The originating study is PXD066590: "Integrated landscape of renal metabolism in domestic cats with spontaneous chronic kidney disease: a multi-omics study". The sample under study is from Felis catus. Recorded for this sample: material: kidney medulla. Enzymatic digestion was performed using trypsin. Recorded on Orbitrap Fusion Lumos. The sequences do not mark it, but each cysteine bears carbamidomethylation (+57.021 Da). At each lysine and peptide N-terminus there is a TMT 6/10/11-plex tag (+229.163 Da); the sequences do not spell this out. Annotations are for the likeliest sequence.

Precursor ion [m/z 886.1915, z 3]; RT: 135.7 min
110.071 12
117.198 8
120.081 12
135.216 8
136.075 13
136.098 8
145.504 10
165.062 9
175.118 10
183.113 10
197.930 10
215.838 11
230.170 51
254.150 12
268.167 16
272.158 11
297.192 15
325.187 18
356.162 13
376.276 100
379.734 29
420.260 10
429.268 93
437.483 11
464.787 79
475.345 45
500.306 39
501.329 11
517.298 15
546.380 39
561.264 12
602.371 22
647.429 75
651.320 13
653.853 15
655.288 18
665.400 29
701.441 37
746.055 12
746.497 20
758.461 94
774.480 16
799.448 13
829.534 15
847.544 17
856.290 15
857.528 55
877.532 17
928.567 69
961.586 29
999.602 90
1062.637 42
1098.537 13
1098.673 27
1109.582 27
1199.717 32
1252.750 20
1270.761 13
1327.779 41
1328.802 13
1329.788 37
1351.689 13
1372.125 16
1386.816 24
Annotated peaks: 376.28 y1 | 758.46 b6 | 999.60 b9 | 647.43 y4 | 928.57 b8 | 857.53 b7 | 230.17 intact tag | 475.35 y2 | 1062.64 y8 | 1327.78 b13 | 546.38 y3 | 701.44 b5 | 1329.79 y11 | 1199.72 b11 | 961.59 y7 | 665.40 y11²⁺ | 1098.67 b10 | 1386.82 y12 | 602.37 b4 | 1252.75 b12-H2O | 746.50 y5 | 325.19 internal-GPGL | 847.54 y6 | 268.17 internal-PGL | 829.53 y6-H2O | 1270.76 b12 | 501.33 b3
Rank 1: LTGTVGVAAVTAGPGLTNTVTAVK
Confidence in the match: 99%
Alternative assignments: nothing close
Mods: only the fixed ones
Formula: C112[13C]8H208N28[15N]2O36
Theoretical neutral mass: 2655.5577 Da
Error: -1.9 ppm
Share of listed intensity explained: 62%
Backbone bonds with an ion: 19 of 23
Source protein: 2-hydroxyacyl-CoA lyase 2 (ILVBL, A0ABI7ZVR3)
Taxon: Felis catus
Stretches of unproven order: L1-G3, P14-L16